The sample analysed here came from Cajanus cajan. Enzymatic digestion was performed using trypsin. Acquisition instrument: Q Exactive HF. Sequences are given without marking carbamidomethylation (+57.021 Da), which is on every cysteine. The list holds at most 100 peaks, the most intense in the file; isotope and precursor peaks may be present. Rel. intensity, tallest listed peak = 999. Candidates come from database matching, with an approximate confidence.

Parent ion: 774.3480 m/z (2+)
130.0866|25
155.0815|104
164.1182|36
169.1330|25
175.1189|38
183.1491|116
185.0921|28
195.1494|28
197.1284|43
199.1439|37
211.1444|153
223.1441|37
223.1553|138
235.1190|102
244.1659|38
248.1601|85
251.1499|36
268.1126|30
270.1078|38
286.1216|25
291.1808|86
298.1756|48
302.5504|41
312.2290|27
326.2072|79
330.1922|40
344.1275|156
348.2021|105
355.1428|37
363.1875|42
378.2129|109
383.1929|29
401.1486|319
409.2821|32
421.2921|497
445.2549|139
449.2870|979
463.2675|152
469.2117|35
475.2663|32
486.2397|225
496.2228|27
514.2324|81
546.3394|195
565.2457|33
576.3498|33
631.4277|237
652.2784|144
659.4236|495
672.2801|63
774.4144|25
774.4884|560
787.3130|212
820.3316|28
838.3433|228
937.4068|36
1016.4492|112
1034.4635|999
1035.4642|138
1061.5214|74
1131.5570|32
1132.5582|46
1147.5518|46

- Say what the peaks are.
  248.1601 -> y2 +TK | 363.1875 -> y3 +D | 565.2457 -> y5 +SD | 652.2784 -> y6 +S | 838.3433 -> y8 +GE | 937.4068 -> y9 +V | 469.2117 -> y9^2 | 1034.4635 -> y10 +P | 1147.5518 -> y11 +I | 155.0815 -> b2 +GP | 286.1216 -> b3 +M | 401.1486 -> b4 +D | 514.2324 -> b5 +I | 130.0866 -> y1-NH3 | 820.3316 -> y8-H2O | 1016.4492 -> y10-H2O | 268.1126 -> b3-H2O | 496.2228 -> b5-H2O | 486.2397 -> a5 | 344.1275 -> int. PMD | 383.1929 -> int. PVGE | 1035.4642 -> y10 M+1

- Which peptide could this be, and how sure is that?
  GPMDIPVGESSDDTK (0.99)

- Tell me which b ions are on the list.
  b2, b3, b4 and b5.

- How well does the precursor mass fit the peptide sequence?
  -0.4 ppm, based on a calculated m/z of 774.3483.

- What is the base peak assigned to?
  m/z 1034.4635, ion y10, the last 10 residues (PVGESSDDTK), charge 1+.